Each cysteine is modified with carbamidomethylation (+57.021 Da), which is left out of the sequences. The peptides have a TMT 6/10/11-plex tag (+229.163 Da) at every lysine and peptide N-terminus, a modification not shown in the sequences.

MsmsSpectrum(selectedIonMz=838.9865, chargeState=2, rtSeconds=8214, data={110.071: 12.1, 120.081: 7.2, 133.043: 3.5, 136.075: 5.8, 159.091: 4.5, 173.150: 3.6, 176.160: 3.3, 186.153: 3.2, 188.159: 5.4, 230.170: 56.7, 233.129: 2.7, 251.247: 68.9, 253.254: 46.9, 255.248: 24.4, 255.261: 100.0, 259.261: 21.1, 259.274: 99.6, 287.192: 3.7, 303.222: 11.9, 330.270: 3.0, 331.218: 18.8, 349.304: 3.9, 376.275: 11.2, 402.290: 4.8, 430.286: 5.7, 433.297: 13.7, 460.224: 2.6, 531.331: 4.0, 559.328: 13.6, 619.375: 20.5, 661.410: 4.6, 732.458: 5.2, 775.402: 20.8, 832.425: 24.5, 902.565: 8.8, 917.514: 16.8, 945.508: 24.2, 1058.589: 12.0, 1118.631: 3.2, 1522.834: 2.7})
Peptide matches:
  TVETDGLIWGK | 99%
Modified residues: only the fixed ones; Error: +2.0 ppm; Share of listed intensity explained: 40%; Cleavages seen: 9 of 10; Species: Mytilus galloprovincialis; Order not shown by the fragments: T4-D5
Fragment matches: {"376.275": "y1", "433.297": "y2", "619.375": "y3", "732.458": "y4", "902.565": "y6", "1118.631": "y8", "331.218": "b1", "430.286": "b2", "559.328": "b3", "775.402": "b5", "832.425": "b6", "945.508": "b7", "1058.589": "b8", "303.222": "a1", "402.290": "a2", "531.331": "a3", "917.514": "a7", "159.091": "imm. W", "230.170": "cleaved tag"}

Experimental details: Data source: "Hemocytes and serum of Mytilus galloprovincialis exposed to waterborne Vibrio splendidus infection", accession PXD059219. organism=Mytilus galloprovincialis. Recorded for this sample: run type: fraction series; material: hemocytes; tmt mix: 5 control and 5 Vibrio splendidus infected pools; fraction: high pH fraction 5. Proteins were subjected to digestion with trypsin. Note that the instrument was LTQ Orbitrap Elite.